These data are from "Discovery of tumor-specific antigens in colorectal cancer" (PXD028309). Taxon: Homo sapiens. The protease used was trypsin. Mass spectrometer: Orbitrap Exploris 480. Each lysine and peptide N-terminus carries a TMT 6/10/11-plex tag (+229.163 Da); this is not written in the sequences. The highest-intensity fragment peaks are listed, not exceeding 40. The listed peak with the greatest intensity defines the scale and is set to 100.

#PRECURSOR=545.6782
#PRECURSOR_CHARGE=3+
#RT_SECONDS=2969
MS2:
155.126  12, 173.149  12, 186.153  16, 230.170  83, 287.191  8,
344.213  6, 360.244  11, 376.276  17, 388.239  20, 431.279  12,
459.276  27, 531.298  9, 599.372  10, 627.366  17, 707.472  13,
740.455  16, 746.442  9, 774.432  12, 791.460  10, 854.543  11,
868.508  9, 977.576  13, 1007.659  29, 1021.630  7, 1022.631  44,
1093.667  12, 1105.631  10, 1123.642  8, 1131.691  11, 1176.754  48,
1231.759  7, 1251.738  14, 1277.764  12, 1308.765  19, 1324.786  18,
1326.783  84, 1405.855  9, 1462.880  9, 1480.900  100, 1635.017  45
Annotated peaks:
230.170 whole tag
287.191 b1
360.244 a2
376.276 y1
388.239 b2
431.279 a3
459.276 b3
599.372 a5
627.366 b5
746.442 a6
774.432 b6
1131.691 b7
1176.754 y6
1635.017 precursor
Sequence: GTAPAFKQK (prob. 0.99)
PTMs: only the fixed ones | Chemical formula: C67[13C]12H130N15[15N]3O18 | Monoisotopic mass: 1634.0124 Da | Precursor mass error: +0.2 ppm | Matched intensity: 39% | Backbone bonds with an ion: 7 of 8 | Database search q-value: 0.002 | Protein match: Myosin light chain kinase, smooth muscle (MYLK, Q15746) | Residues: 1095-1103 | Organism: Homo sapiens | Neutral mass: 1634.013 Da | Order not shown by the fragments: P4-A5